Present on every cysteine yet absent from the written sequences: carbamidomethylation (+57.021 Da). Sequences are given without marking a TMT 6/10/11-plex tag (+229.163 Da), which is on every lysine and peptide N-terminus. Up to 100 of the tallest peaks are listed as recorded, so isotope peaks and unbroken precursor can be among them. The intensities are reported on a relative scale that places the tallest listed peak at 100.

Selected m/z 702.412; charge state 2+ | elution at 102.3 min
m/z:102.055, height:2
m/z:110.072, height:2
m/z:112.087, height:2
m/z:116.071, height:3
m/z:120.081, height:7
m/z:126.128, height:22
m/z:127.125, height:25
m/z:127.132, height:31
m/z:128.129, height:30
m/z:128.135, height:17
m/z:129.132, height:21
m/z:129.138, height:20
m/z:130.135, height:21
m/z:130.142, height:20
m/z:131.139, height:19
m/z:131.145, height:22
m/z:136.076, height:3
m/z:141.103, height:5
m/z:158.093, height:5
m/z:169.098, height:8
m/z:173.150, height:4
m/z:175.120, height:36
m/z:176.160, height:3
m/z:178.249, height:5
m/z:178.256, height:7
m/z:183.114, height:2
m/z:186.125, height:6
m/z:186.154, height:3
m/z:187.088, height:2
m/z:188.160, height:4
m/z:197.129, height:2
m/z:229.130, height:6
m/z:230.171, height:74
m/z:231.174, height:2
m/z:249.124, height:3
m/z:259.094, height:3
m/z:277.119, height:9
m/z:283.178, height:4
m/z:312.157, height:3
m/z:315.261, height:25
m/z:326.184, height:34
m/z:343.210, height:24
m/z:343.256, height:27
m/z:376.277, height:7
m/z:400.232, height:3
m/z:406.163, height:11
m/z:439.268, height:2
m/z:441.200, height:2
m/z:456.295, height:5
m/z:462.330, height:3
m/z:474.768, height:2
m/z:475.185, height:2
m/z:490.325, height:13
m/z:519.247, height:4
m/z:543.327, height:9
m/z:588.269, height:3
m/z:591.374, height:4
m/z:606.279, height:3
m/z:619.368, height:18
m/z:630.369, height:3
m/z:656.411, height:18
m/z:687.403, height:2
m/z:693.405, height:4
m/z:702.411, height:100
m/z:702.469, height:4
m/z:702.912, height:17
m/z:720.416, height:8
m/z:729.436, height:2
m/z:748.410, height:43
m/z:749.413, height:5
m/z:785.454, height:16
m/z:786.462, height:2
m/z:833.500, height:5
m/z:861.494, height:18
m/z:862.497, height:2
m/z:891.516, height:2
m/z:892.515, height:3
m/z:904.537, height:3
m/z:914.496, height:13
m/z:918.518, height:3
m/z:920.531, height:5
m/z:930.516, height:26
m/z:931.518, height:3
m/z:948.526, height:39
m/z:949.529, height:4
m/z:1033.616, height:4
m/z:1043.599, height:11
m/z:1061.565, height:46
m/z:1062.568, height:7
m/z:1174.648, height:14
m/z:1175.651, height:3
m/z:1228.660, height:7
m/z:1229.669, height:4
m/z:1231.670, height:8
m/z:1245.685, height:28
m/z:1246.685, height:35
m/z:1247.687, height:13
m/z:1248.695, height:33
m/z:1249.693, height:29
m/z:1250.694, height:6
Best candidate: IFEEISIPAR (99%)
PTMs: only the fixed ones
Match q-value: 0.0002
Source protein: Uncharacterized protein (Dhaf_3009, B8FYV9)
Residues: 50-59
Organism: Desulfitobacterium hafniense
Observed mass: 1402.809 Da
Ions assigned:
ion	m/z
y1	175.120
y3	343.210
y4	456.295
y5	543.327
y6	656.411
y7	785.454
y8	914.496
y9	1061.565
b1	343.256
b2	490.325
b3	619.368
b4	748.410
b5	861.494
b6	948.526
y1-17	158.093
y2-17	229.130
y3-17	326.184
y4-17	439.268
b6-18	930.516
b7-18	1043.599
a1	315.261
a2	462.330
a3	591.374
a4	720.416
a5	833.500
a6	920.531
precursor-18^2	693.405
precursor^2	702.411
internal PA-28	141.103
internal PA	169.098
internal FE-28	249.124
internal EE	259.094
internal FE	277.119
internal FEE	406.163
internal FEEI	519.247
Imm-E	102.055
Imm-R-17	112.087
Imm-F	120.081
cleaved tag	230.171
reporter ion	126.128
reporter ion	127.125
reporter ion	127.132
reporter ion	128.129
reporter ion	128.135
reporter ion	129.132
reporter ion	129.138
reporter ion	130.135
reporter ion	130.142
reporter ion	131.139
reporter ion	131.145
cleaved tag 13C	231.174
precursor^2 13C	702.912
b4 13C	749.413
y7 13C	786.462
b5 13C	862.497
b6-18 13C	931.518
b6 13C	949.529
y9 13C	1062.568

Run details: In terms of species, the sample is from Desulfitobacterium hafniense DCB-2. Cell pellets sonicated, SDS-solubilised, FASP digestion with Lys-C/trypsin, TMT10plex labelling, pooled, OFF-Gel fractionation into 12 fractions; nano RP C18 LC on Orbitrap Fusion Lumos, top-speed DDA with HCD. Sample details: strain: DCB-2; material: cells; extract: OFF-Gel peptide fraction; fraction: 02. Digested with trypsin. Fragment spectra were generated by HCD and measured on Orbitrap Fusion Lumos.